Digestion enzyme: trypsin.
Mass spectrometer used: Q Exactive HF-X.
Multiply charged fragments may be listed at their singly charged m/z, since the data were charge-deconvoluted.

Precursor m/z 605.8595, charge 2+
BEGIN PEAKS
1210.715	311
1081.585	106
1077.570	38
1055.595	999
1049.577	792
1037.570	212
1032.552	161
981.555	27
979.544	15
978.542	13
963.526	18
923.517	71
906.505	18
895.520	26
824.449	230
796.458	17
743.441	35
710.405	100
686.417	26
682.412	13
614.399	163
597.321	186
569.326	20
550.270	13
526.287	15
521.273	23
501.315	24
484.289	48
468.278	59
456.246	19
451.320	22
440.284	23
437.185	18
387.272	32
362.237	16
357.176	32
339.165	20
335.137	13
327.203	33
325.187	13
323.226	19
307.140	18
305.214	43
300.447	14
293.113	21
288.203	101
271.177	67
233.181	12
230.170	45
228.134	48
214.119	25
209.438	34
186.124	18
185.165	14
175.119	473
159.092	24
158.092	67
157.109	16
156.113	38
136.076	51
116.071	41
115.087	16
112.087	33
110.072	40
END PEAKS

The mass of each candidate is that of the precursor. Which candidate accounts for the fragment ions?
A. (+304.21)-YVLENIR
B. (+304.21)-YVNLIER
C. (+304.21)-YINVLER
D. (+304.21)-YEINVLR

(+304.21)-YEINVLR, labeled D.

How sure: 99%
Assigned peaks: 175.119 -> y1 +R | 288.203 -> y2 +L | 387.272 -> y3 +V | 501.315 -> y4 +N | 614.399 -> y5 +I | 743.441 -> y6 +E | 468.278 -> b1 +(+304.21)-Y | 597.321 -> b2 +E | 710.405 -> b3 +I | 824.449 -> b4 +N | 923.517 -> b5 +V | 157.109 -> y1-H2O | 158.092 -> y1-NH3 | 271.177 -> y2-NH3 | 484.289 -> y4-NH3 | 440.284 -> a1 | 569.326 -> a2 | 682.412 -> a3 | 796.458 -> a4 | 895.520 -> a5 | 1210.715 -> precursor | 327.203 -> int INV | 339.165 -> int EIN-H2O | 357.176 -> int EIN | 456.246 -> int EINV | 112.087 -> imm. R-NH3 | 136.076 -> imm. Y | 305.214 -> intact tag